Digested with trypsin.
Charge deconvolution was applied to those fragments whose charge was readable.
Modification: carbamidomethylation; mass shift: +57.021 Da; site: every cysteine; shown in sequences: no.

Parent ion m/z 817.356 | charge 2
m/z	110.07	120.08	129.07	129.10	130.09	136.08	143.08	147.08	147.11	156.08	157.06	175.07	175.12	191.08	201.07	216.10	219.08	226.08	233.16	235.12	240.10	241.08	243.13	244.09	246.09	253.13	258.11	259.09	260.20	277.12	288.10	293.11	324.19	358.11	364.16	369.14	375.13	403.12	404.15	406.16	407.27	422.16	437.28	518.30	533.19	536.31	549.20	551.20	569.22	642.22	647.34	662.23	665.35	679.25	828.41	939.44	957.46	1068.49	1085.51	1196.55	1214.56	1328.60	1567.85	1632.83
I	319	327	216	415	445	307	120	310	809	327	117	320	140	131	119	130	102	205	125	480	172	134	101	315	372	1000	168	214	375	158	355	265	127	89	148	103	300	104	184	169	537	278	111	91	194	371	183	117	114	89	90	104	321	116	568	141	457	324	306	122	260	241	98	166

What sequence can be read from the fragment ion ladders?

Precursor m/z = 817.356, charge = 2+, neutral mass = 1632.697 Da.

Reading from the C-terminal end, the y series starts at water plus a proton (19.018):
y1 147.11: +128.09 = K
y2 260.20: +113.09 = L/I
y3 407.27: +147.07 = F
y4 536.31: +129.04 = E
y5 665.35: +129.04 = E
y6 828.41: +163.06 = Y
y7 957.46: +129.05 = E
y8 1085.51: +128.05 = Q
y9 1214.56: +129.05 = E
y10 1328.60: +114.04 = N
Remaining mass between the last y ion and MH+: 305.10 = a gap (residues unknown)

Reading from the N-terminal end, the b series starts at a proton (1.007):
b2 175.07: +174.06 = maybe S + S
b(n) 549.20: +374.13 = a gap (residues unknown)

b 175.07 plus y 1328.60 differs from the neutral mass plus two protons by 131.04 = M

Putting the steps together: (174.06 Da)MNEQEYEEFLK. This is not a full sequence. Mass does not tell L from I, so L stands for either.

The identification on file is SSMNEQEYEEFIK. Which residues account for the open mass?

The gap of 174.06 is SS, calculated 174.064.
The whole peptide comes to 1632.698 Da, against 1632.697 measured.

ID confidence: confident, 99%
Interpreted peaks:
mz,ion
147.11,y1 +K
260.20,y2 +I
407.27,y3 +F
536.31,y4 +E
665.35,y5 +E
828.41,y6 +Y
957.46,y7 +E
1085.51,y8 +Q
1214.56,y9 +E
1328.60,y10 +N
175.07,b2 +SS
549.20,b5 +MNE
129.10,y1-H2O
130.09,y1-NH3
518.30,y4-H2O
647.34,y5-H2O
939.44,y7-H2O
1068.49,y8-NH3
1196.55,y9-H2O
157.06,b2-H2O
288.10,b3-H2O
403.12,b4-NH3
147.08,a2
191.08,internal-SM-CO
201.07,internal-SM-H2O
216.10,internal-NE-CO
219.08,internal-SM
226.08,internal-NE-H2O
240.10,internal-EQ-H2O
241.08,internal-EE-H2O
244.09,internal-NE
246.09,internal-MN
258.11,internal-EQ
259.09,internal-EE
277.12,internal-EF
293.11,internal-EY
375.13,internal-MNE
404.15,internal-EYE-H2O
406.16,internal-EEF
422.16,internal-EYE
551.20,internal-EYEE
569.22,internal-YEEF
120.08,immonium F
136.08,immonium Y